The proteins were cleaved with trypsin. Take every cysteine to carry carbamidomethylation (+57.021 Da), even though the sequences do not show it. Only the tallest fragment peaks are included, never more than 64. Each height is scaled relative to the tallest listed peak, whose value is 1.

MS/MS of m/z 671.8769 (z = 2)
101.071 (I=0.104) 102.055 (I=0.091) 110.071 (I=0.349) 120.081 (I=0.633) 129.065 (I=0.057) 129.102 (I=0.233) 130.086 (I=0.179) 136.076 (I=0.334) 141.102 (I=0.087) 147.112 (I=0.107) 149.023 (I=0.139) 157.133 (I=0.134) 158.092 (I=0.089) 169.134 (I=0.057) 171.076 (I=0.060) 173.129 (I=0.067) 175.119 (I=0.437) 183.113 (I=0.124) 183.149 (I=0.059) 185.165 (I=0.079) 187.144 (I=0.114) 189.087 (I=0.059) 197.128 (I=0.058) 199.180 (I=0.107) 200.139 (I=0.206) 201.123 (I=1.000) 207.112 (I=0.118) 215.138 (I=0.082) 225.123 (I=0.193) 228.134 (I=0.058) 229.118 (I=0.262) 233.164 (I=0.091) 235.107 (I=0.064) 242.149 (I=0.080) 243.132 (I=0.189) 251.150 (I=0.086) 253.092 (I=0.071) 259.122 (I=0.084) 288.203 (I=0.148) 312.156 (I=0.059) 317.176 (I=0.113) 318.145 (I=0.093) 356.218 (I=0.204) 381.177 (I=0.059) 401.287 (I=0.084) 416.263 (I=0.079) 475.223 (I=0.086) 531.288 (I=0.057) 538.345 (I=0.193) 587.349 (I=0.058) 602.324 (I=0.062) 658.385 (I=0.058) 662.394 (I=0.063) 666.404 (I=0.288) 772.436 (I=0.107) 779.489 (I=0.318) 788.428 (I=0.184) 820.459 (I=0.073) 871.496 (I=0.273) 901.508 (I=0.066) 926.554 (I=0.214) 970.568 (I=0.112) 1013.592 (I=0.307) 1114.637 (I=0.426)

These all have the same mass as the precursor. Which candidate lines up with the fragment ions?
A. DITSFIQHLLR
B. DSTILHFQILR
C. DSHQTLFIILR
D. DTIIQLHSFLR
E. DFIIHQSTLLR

Choose A, DITSFIQHLLR. Matched b and y ions: 10 for A, 4 for B, 3 for C, 4 for D and 3 for E.

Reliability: 99%
Interpreted peaks:
201.123,a2
120.081,F immonium
175.119,y1
1114.637,y9
110.071,H immonium
779.489,y6
1013.592,y8
666.404,y5
229.118,b2
926.554,y7
538.345,y4
288.203,y2
207.112,int SF-28
187.144,int IT-28
101.071,Q immonium
158.092,y1-17
251.150,int HL
401.287,y3
215.138,int IT
242.149,int IQ
235.107,int SF
171.076,int TS-18
312.156,b3-18
189.087,int TS
197.128,int IT-18